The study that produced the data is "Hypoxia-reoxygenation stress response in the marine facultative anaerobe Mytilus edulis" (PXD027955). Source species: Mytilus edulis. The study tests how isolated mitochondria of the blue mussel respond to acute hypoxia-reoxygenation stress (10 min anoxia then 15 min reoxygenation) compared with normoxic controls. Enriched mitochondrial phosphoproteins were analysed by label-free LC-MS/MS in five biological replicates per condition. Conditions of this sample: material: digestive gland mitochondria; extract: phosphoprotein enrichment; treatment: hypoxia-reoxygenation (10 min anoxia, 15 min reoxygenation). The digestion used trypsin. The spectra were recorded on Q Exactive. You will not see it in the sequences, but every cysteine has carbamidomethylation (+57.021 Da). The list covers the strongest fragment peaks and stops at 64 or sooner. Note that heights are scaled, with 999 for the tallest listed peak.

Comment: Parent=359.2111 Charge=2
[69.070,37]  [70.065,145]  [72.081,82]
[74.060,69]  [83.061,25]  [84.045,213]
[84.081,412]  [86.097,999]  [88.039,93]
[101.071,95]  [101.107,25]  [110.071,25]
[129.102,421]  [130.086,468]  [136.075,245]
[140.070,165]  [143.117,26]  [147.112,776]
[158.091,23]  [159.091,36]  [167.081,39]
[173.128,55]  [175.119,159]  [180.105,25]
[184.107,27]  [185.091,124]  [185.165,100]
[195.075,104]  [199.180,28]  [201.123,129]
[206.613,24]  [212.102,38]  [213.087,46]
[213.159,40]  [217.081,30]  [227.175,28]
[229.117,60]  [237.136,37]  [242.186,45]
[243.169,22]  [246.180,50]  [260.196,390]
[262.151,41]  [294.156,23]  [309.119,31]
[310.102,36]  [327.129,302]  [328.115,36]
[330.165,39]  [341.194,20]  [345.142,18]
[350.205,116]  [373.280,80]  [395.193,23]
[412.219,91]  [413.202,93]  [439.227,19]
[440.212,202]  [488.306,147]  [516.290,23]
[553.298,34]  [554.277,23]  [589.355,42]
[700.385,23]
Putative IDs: {"SAADILK": "35%", "TDAGLLK": "30%", "ESAGILK": "15%", "AASDLLK": "15%"}
Another sequence also explains some of the peaks.
Fragment matches (best match): 84.08 -> immonium K-NH3; 86.10 -> immonium L/I; 88.04 -> immonium D; 101.11 -> immonium K; 129.10 -> y1-H2O; 130.09 -> y1-NH3; 147.11 -> y1; 199.18 -> internal IL-CO; 201.12 -> internal DI-CO; 212.10 -> b3-H2O; 227.18 -> internal IL; 229.12 -> internal DI; 242.19 -> y2-H2O; 243.17 -> y2-NH3; 260.20 -> y2; 327.13 -> b4-H2O; 345.14 -> b4; 350.21 -> parent-H2O²⁺; 373.28 -> y3; 440.21 -> b5-H2O; 488.31 -> y4; 553.30 -> b6-H2O